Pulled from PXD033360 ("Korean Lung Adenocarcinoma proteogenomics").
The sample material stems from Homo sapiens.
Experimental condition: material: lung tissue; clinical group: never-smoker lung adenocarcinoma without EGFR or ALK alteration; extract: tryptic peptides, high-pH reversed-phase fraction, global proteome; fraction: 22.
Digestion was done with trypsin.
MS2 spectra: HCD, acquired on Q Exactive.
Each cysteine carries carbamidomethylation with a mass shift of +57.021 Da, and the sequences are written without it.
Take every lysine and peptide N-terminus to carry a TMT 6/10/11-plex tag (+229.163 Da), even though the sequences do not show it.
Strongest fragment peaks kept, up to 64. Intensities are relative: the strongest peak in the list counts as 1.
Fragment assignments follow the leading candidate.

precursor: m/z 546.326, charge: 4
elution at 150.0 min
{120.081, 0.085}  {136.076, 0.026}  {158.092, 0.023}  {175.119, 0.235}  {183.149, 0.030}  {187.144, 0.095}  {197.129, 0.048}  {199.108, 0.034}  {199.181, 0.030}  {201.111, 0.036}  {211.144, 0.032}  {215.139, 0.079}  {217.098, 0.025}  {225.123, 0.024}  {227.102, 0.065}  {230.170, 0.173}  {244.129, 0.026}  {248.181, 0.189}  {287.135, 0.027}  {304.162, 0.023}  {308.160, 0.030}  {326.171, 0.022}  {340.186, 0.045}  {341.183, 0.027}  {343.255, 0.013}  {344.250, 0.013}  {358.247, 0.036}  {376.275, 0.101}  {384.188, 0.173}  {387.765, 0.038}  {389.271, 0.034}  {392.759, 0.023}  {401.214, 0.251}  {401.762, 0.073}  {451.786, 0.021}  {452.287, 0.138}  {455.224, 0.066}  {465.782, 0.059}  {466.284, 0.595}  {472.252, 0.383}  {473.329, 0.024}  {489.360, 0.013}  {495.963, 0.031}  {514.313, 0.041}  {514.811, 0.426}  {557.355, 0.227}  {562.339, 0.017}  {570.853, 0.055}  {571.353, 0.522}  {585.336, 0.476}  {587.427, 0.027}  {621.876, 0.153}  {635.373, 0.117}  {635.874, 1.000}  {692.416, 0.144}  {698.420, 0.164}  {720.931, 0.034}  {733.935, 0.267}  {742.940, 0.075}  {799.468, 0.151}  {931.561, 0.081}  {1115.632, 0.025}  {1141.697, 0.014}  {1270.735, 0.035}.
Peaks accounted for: y1 +R (175.119), y2 +E (304.162), y3 +P (401.214), y3^2 (201.111), y4 +A (472.252), y5 +L (585.336), y6 +L (698.420), y7 +T (799.468), b1 +K (587.427), b2^2 +Q (358.247), b3^2 +S (401.762), b4 +E (931.561), b4^2 (466.284), b5^2 +P (514.811), b6 +L (1141.697), b6^2 (571.353), b7 +E (1270.735), b7^2 (635.874), b8^2 +I (692.416), b9^2 +T (742.940), y1-NH3 (158.092), y2-NH3 (287.135), y3-NH3 (384.188), y4-NH3 (455.224), b3-H2O^2 (392.759), b9-H2O^2 (733.935), internal-PL-CO (183.149), internal-IT-CO (187.144), internal-IT-H2O (197.129), internal-EP-CO (199.108), internal-PL (211.144), internal-IT (215.139), internal-EP (227.102), internal-EPL (340.186), intact tag (230.170)
Top hit: KQSEPLEITLLAPER
How sure: 0.99
Mods: only the fixed ones | Monoisotopic mass: 2181.2775 Da | Explained intensity: 78% | Backbone bonds with an ion: 14 of 14 | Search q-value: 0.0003 | Source protein: Tenascin (TNC, P24821) | Observed mass: 2181.275 Da | Residues the ladder does not order: none